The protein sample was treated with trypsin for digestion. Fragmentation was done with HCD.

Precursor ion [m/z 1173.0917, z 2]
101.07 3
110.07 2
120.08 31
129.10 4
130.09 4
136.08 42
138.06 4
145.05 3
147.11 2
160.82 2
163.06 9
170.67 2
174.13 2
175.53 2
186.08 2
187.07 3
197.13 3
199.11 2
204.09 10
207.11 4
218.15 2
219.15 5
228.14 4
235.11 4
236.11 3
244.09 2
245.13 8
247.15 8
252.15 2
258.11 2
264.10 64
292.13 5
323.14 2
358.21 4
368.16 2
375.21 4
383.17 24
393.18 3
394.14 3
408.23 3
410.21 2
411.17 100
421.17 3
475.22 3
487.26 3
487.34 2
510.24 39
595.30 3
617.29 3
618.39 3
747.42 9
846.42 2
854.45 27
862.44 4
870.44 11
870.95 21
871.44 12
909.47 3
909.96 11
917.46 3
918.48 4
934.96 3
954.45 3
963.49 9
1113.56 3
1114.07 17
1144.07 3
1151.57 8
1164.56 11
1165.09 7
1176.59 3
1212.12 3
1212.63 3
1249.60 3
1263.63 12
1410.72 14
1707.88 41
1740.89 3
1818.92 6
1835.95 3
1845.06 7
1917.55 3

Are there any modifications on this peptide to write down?
Yes, it carries carbamylation on the N-terminus.

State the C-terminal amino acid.
Lysine, written K.

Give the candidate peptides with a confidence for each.
(+43.01)-GYFVQPTVFSNVTDEMRIAK (99%)

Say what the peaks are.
[(101.07, "imm. Q"), (120.08, "imm. F"), (129.10, "y1-H2O"), (130.09, "y1-NH3"), (136.08, "imm. Y"), (147.11, "y1"), (199.11, "int(PT)"), (207.11, "int(FS-CO)"), (218.15, "y2"), (219.15, "int(FV-CO)"), (228.14, "int(VQ)"), (235.11, "int(FS)"), (236.11, "a2"), (247.15, "int(FV)"), (264.10, "b2"), (375.21, "int(FVQ)"), (383.17, "a3"), (411.17, "b3"), (487.34, "y4"), (510.24, "b4"), (618.39, "y5"), (747.42, "y6"), (854.45, "y15^2"), (862.44, "y7"), (909.47, "y16-H2O^2"), (909.96, "y16-NH3^2"), (917.46, "b8-H2O"), (918.48, "y16^2"), (963.49, "y8"), (1114.07, "y19-H2O^2"), (1151.57, "b10-H2O"), (1164.56, "precursor-NH3^2"), (1176.59, "y10"), (1263.63, "y11"), (1410.72, "y12"), (1707.88, "y15"), (1818.92, "y16-NH3"), (1835.95, "y16")]

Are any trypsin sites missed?
Yes; the enzyme missed 1, after R17.

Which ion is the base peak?
The signal at m/z 411.17 is annotated b3: the first 3 residues (GYF), charge 1+.

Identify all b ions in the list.
b2, b3 and b4.